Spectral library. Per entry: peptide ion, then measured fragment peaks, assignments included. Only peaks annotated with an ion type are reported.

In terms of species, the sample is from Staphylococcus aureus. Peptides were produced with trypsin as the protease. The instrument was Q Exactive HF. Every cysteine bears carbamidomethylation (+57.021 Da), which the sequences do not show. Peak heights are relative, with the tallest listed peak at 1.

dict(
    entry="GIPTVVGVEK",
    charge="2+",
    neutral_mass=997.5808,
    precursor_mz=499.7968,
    mzs=[70.066, 72.081, 84.045, 84.081, 86.097, 129.102, 130.086, 143.118, 147.113, 171.113, 173.129, 181.097, 199.108, 201.123, 256.166, 258.145, 276.155, 286.139, 357.213, 414.745, 432.245, 531.314, 630.382, 731.430],
    intensities=[1.00, 0.34, 0.10, 0.21, 0.89, 0.26, 0.16, 0.57, 0.21, 0.28, 0.16, 0.37, 0.19, 0.21, 0.08, 0.16, 0.11, 0.08, 0.08, 0.10, 0.19, 0.18, 0.15, 0.20],
    ion=["imm. P", "imm. V", "imm. E-H2O", "imm. K-NH3", "imm. L/I", "y1-H2O", "y1-NH3", "a2", "y1", "b2", "internal TV-CO", "internal PT-H2O", "internal PT", "internal TV", "internal VVG", "y2-H2O", "y2", "internal GVE", "y3-H2O", "y8++", "y4", "y5", "y6", "y7"]
)
Estimated confidence: very strong

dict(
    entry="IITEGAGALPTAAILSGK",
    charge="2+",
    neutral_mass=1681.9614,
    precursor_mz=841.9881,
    mzs=[129.102, 199.181, 204.134, 227.175, 270.145, 288.119, 291.166, 310.212, 328.223, 341.182, 359.155, 404.250, 454.266, 517.334, 567.350, 588.371, 659.409, 857.509, 970.593, 1098.652, 1226.710],
    intensities=[0.13, 0.74, 0.11, 0.45, 0.12, 0.34, 0.28, 0.16, 0.12, 0.45, 0.16, 0.40, 0.43, 0.22, 0.23, 0.18, 0.12, 1.00, 0.23, 0.23, 0.13],
    ion=["y1-H2O", "a2", "y2", "b2", "internal PTA", "internal TEG", "y3", "b3-H2O", "b3", "internal PTAA", "internal TEGA", "y4", "internal PTAAI", "y5", "internal PTAAIL", "y6", "y7", "y9", "y10", "y12", "y14"]
)
Estimated confidence: very strong

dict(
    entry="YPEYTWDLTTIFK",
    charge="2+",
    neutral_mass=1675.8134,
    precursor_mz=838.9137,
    mzs=[120.081, 129.102, 130.086, 136.076, 147.113, 159.092, 233.128, 261.124, 294.182, 390.166, 609.360, 1023.554],
    intensities=[0.72, 0.42, 0.30, 1.00, 0.36, 0.18, 0.24, 0.28, 0.34, 0.39, 0.13, 0.20],
    ion=["imm. F", "y1-H2O", "y1-NH3", "imm. Y", "y1", "imm. W", "a2", "b2", "y2", "b3", "y5", "y8"]
)
Estimated confidence: very strong